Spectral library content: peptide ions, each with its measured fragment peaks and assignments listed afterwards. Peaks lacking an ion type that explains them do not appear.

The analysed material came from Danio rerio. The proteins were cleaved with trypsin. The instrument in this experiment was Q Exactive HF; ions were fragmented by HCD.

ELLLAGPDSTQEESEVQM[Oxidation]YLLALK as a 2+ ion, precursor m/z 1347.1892
356.219,1.00 b3
243.135,0.92 b2
444.318,0.53 y4
331.233,0.50 y3
338.208,0.34 b3-H2O
260.198,0.33 y2
1311.708,0.31 y11+i
1310.695,0.29 y11
995.555,0.29 y8
129.103,0.27 y1-H2O
215.139,0.26 a2
147.113,0.26 y1
469.298,0.22 b4
1077.531,0.19 y19^2
522.331,0.19 b5-H2O
1568.807,0.18 y13
720.472,0.18 y6
557.403,0.17 y5
1094.620,0.16 y9
Match confidence: very high

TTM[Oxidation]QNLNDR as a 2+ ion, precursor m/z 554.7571
759.376,1.00 y6
631.318,0.81 y5
906.412,0.55 y7
842.412,0.52 y7-CH4SO
404.189,0.47 y3
517.276,0.40 y4
175.107,0.39 a2
742.351,0.37 y6-NH3
453.711,0.35 y7^2
203.103,0.30 b2
421.709,0.23 y7-CH4SO^2
290.146,0.15 y2
185.092,0.14 b2-H2O
445.196,0.14 y7-NH3^2
741.369,0.13 y6-H2O
Match confidence: very high